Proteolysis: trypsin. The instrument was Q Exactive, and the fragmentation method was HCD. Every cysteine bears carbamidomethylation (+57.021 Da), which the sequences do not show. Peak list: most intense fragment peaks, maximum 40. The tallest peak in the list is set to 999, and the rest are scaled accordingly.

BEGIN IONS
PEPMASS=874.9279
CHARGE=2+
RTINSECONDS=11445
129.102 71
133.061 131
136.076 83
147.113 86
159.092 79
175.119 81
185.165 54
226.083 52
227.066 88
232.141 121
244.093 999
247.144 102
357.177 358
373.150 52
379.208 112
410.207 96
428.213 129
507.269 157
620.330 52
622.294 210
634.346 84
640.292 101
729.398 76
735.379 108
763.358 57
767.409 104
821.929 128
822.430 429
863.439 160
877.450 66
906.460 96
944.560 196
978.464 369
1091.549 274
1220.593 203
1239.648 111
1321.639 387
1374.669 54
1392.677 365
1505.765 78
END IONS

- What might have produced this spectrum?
  DQIATEIDQIDQFGR [confident, 99%]

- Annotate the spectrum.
  175.119 [y1] | 232.141 [y2] | 379.208 [y3] | 507.269 [y4] | 622.294 [y5] | 735.379 [y6] | 863.439 [y7] | 978.464 [y8] | 1091.549 [y9] | 1220.593 [y10] | 1321.639 [y11] | 1392.677 [y12] | 1505.765 [y13] | 244.093 [b2] | 357.177 [b3] | 428.213 [b4] | 1374.669 [y12-H2O] | 226.083 [b2-H2O] | 227.066 [b2-NH3] | 410.207 [b4-H2O] | 640.292 [b6-H2O]

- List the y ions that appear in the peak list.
  y1, y2, y3, y4, y5, y6, y7, y8, y9, y10, y11, y12 and y13.

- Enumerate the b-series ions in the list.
  b2, b3 and b4.

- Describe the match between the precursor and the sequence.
  +2.0 ppm, based on a calculated m/z of 874.9261.

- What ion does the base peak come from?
  m/z 244.093, ion b2, the first 2 residues (DQ), charge 1+.